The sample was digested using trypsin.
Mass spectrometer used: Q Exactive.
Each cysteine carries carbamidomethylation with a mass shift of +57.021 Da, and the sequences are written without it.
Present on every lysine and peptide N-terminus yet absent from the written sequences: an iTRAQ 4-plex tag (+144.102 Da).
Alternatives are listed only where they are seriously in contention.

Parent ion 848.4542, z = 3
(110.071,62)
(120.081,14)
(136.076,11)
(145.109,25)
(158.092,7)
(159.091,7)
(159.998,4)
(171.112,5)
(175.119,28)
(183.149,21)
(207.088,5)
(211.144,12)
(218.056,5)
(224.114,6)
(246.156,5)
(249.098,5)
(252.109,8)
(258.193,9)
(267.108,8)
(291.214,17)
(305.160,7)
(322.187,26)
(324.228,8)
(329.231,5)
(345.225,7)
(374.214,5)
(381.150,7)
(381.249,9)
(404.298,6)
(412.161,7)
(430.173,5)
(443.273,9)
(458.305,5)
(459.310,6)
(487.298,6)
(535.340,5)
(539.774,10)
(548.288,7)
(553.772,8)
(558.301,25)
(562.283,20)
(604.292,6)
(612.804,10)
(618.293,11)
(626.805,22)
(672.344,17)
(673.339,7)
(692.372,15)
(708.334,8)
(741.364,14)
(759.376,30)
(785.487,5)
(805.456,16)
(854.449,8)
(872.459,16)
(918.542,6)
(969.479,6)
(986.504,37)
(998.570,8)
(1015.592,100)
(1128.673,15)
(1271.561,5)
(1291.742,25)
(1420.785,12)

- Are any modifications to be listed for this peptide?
  No modification to report.

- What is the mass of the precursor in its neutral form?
  2542.341 Da, where the mass equals 3 times (m/z − 1.00728).

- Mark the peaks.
  110.071 is immonium H; 120.081 is immonium F; 136.076 is immonium Y; 145.109 is tag ion; 158.092 is y1-NH3+; 171.112 is int. LG; 175.119 is y1+; 183.149 is int. LP-CO; 211.144 is int. LP; 224.114 is int. NH-CO; 249.098 is int. HE-H2O; 252.109 is int. NH; 258.193 is b1+; 267.108 is int. HE; 305.160 is y2-NH3+; 322.187 is y2+; 324.228 is int. LPI; 329.231 is b2+; 381.150 is int. NHE; 381.249 is int. PILG; 412.161 is int. HEY-H2O; 430.173 is int. HEY; 443.273 is b3+; 553.772 is b9-NH3++; 558.301 is b4+; 562.283 is b9++; 618.293 is b10-NH3++; 626.805 is b10++; 672.344 is b5+; 692.372 is y6+; 708.334 is b11++; 741.364 is b6-H2O+; 759.376 is b6+; 805.456 is y7+; 854.449 is b7-H2O+; 872.459 is b7+; 918.542 is y8+; 969.479 is b8-NH3+; 986.504 is b8+; 998.570 is y9-NH3+; 1015.592 is y9+; 1128.673 is y10+; 1291.742 is y11+; 1420.785 is y12+

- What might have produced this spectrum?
  IANDNSLNHEYLPILGLAEFR (prob. 0.99)

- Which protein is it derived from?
  Aspartate aminotransferase, cytoplasmic (Got1, P05201), residues 61 to 81.

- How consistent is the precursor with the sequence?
  The expected m/z is 848.4507, making the error +4.2 ppm.

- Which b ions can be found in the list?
  b1, b2, b3, b4, b5, b6, b7, b8, b9, b10 and b11.

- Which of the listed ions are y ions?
  y1, y2, y6, y7, y8, y9, y10, y11 and y12.